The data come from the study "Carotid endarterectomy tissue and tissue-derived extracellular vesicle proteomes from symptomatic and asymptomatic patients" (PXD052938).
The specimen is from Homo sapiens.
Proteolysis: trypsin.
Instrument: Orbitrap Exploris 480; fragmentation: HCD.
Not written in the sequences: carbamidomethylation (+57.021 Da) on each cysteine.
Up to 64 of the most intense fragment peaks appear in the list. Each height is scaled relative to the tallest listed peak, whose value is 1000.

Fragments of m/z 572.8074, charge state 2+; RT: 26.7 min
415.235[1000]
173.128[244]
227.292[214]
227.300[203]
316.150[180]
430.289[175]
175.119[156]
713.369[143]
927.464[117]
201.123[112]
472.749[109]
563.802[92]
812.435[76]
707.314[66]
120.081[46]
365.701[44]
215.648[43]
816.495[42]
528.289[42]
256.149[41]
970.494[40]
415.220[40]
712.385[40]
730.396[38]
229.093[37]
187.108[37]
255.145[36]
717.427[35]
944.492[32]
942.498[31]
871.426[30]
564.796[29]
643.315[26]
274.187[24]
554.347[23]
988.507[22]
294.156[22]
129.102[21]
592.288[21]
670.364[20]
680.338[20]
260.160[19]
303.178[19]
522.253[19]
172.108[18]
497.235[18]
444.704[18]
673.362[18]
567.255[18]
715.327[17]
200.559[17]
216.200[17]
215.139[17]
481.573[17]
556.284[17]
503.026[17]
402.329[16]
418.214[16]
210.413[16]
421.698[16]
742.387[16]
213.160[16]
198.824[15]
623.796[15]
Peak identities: y1 +R at 175.119 | y2 +V at 274.187 | y3 +R at 430.289 | y6 +GQD at 730.396 | y6^2 at 365.701 | y7^2 +V at 415.235 | y8 +D at 944.492 | y8^2 at 472.749 | b2 +SL at 201.123 | b3 +D at 316.150 | b4 +V at 415.220 | b7 +GQD at 715.327 | b8 +R at 871.426 | b9 +V at 970.494 | y4-NH3 at 528.289 | y6-H2O at 712.385 | y6-NH3 at 713.369 | y7-NH3 at 812.435 | y8-NH3 at 927.464 | a2 at 173.128 | a9 at 942.498 | prec-H2O^2 at 563.802
Proposed peptide: SLDVGQDRVR, high
Monoisotopic mass: 1143.5996 Da; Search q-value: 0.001; Species: Homo sapiens; Measured neutral mass: 1143.600 Da; Specificity: one end was not made by the enzyme